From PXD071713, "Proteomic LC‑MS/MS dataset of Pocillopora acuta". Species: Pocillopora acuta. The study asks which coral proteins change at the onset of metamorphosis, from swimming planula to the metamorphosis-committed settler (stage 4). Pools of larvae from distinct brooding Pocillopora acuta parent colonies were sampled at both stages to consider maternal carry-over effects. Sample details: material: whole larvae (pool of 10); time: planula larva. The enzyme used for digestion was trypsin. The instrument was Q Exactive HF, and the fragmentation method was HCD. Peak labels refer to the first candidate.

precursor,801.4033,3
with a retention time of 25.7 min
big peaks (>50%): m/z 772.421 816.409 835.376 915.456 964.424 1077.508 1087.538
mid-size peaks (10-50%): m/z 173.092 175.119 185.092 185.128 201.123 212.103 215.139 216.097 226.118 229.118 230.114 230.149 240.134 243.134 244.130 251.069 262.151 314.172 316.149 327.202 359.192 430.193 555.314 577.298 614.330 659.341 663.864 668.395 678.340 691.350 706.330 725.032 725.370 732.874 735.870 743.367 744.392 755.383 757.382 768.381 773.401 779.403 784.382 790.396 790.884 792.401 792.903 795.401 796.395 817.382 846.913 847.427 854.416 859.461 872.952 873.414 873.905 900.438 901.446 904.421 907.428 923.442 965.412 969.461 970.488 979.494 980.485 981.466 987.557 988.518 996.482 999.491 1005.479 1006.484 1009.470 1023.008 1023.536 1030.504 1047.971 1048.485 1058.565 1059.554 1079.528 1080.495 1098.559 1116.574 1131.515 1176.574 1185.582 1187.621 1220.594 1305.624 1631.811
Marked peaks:
* 175.12 = y(1)
* 659.34 = y(13)++
* 732.87 = y(14)++
* 790.40 = y(15)++
* 846.91 = y(16)++
* 915.46 = y(17)++
* 979.49 = y(18)++
* 725.03 = y(20)+++
* 229.12 = b(2)
* 316.15 = b(3)
* 743.37 = b(13)++
* 873.41 = b(15)++
* 970.49 = y(18)-H2O++
* 691.35 = b(6)-H2O
* 201.12 = a(2)
* 795.40 = prec-NH3+++
* 725.37 = y(20)+++ M+1
Top hit: LDSQKHIDFSLNSPYGGGRPGR picked at isotope +1
Match confidence: medium
Close rivals: LDSQ(deam)KHIDFSLNSPYGGGRPGR (very low)
Either deamidation, or the instrument picked a heavier isotope.